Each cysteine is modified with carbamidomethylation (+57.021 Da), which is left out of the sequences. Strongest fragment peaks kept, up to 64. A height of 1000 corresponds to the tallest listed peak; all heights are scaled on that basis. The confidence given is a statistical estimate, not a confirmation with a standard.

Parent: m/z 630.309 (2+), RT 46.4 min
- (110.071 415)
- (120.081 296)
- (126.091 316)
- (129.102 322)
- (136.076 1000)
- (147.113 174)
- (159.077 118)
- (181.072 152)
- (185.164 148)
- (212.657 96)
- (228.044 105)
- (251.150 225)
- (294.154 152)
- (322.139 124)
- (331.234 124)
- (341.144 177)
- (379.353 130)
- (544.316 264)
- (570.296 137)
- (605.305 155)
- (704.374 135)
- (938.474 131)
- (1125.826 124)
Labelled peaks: [(120.08, "imm F"), (129.10, "y1-H2O"), (136.08, "imm Y"), (147.11, "y1"), (159.08, "b2"), (322.14, "b3"), (331.23, "y2"), (605.31, "y4"), (704.37, "y5"), (938.47, "y7")]
Top candidate: TGYSFVNCK[+56.0262]K
Confidence: probable
Modified residues: propionylation on K9
Molecular formula: C56H86N14O17S
Monoisotopic mass: 1258.6016 Da
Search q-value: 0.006
From protein: Elongation factor Ts, mitochondrial (Tsfm, Q9CZR8)
Location: 56-65
Species: Mus musculus
Observed mass: 1258.603 Da
Stretches of unproven order: T1-G2, S4-F5, N7-C8

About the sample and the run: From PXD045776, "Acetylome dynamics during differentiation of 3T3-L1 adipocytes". Sample origin: Mus musculus. Conditions of this sample: strain: 3T3-L1; material: differentiating adipocyte cells; extract: acetyl-lysine peptide immunoaffinity enrichment. Digestion of the proteins employed trypsin. Instrument of acquisition: Q Exactive HF.